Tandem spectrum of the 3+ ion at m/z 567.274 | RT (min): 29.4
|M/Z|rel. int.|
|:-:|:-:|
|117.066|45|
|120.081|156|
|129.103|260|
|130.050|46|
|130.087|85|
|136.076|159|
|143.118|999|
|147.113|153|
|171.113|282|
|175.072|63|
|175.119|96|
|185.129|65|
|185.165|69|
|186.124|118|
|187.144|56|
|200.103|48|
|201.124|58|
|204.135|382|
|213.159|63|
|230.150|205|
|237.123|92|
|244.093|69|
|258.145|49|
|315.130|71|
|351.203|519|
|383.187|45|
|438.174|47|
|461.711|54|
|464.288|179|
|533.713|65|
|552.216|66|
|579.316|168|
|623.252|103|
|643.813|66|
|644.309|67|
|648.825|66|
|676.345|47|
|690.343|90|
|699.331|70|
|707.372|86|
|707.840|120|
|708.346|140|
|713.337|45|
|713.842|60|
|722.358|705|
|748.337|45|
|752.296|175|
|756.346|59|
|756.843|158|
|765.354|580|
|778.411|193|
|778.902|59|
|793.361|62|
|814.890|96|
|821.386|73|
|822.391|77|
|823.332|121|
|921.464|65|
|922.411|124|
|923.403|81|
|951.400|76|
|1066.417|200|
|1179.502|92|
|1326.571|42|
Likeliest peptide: AVDQH(+57.02)NAEAQDIFGK, 70%
Measured neutral mass: 1698.800 Da
Matched peaks: {"147.11": "y1 +K", "204.14": "y2 +G", "351.20": "y3 +F", "464.29": "y4 +I", "579.32": "y5 +D", "707.37": "y6 +Q", "778.41": "y7 +A", "643.81": "y11^2+", "707.84": "y12^2+ +Q", "765.35": "y13^2+ +D", "814.89": "y14^2+ +V", "171.11": "b2 +AV", "793.36": "b7", "922.41": "b8 +E", "129.10": "y1-H2O", "130.09": "y1-NH3", "186.12": "y2-H2O", "690.34": "y6-NH3", "699.33": "y12-NH3^2+", "756.35": "y13-H2O^2+", "756.84": "y13-NH3^2+", "143.12": "a2", "258.15": "a3", "200.10": "internal AQ", "244.09": "internal DQ", "315.13": "internal NAE", "438.17": "internal DQH(+57.02)", "552.22": "internal DQH(+57.02)N", "120.08": "immonium F", "644.31": "y11^2+ 13C", "708.35": "y12^2+ 13C"}

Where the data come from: The material is from Homo sapiens. Proteins were proteolysed with trypsin. Instrument and fragmentation method: Q Exactive, HCD.